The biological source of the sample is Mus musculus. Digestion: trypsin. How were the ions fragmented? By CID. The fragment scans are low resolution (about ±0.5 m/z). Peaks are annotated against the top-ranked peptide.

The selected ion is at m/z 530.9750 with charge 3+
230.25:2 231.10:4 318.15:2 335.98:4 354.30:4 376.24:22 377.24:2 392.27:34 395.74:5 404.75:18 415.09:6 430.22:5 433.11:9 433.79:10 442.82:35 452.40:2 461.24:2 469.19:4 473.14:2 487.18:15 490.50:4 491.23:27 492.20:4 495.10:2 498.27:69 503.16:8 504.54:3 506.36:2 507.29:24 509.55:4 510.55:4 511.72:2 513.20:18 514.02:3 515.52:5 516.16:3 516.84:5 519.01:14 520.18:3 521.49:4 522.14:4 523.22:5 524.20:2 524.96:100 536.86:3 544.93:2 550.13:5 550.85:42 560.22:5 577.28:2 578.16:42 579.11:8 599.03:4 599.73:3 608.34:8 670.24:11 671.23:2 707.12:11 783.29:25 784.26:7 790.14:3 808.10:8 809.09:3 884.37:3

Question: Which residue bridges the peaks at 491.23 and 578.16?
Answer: Here the gap is 86.93, a match for serine (S) with its residue mass of 87.03.

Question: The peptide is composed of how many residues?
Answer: A total of 11 residues.

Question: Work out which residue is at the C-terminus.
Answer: Lysine [K].

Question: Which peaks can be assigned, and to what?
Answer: 376.24 (y1); 491.23 (y2); 578.16 (y3); 707.12 (y4); 404.75 (y5(2+)); 461.24 (y6(2+)); 415.09 (b2); 670.24 (b5); 783.29 (b6); 392.27 (b6(2+)); 884.37 (b7); 442.82 (b7(2+)); 507.29 (b8(2+)); 550.85 (b9(2+)); 473.14 (y2-H2O); 560.22 (y3-H2O); 433.79 (b7-H2O(2+)); 498.27 (b8-H2O(2+)); 524.96 (precursor-H2O(3+)); 377.24 (y1 isotope); 492.20 (y2 isotope); 579.11 (y3 isotope); 671.23 (b5 isotope); 784.26 (b6 isotope)

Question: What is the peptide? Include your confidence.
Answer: [+229.1629]-ANIAAITESDK[+229.1629]
Reliability: secure

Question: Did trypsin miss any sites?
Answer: No missed cleavages.

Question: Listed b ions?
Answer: b2, b5, b6, b7, b8 and b9.

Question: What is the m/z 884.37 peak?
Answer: At m/z 884.37 the ion is b7, which denotes the first 7 residues (ANIAAIT), charge 1+.